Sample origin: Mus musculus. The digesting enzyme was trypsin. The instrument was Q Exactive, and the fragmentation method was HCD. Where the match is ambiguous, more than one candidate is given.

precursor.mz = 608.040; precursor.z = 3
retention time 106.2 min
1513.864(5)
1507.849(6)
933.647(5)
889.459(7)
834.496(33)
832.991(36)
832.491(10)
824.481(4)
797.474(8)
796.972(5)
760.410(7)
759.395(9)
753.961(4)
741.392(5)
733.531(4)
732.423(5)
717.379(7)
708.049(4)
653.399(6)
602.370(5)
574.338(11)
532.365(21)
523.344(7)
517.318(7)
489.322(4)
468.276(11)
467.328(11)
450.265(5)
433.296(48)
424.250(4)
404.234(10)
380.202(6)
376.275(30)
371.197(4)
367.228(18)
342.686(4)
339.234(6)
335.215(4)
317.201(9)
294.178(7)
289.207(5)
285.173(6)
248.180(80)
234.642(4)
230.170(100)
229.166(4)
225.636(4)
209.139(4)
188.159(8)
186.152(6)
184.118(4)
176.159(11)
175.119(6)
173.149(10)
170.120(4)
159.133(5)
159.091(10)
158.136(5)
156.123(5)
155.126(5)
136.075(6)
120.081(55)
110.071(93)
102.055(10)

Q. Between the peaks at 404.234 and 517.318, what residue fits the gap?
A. That is a gap of 113.084, so it matches leucine or isoleucine (L/I) (residue mass 113.084).

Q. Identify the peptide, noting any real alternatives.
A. [TMT6plex]-SSLGWESLK[TMT6plex]K[TMT6plex]
How sure: very strong

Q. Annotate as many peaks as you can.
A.
Imm-E	102.055
Imm-W	159.091
whole tag	230.170
a1	289.207
b1	317.201
y1	376.275
b2	404.234
y4++	467.328
a3	489.322
b3	517.318
b4	574.338
y7++	653.399
a5	732.423
y2	733.531
b5	760.410
b6	889.459
y4	933.647

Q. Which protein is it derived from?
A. Bifunctional polynucleotide phosphatase/kinase (Pnkp, Q9JLV6), residues 142 to 151.

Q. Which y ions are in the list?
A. y1, y2, y4 and y7.

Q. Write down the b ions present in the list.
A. b1, b2, b3, b4, b5 and b6.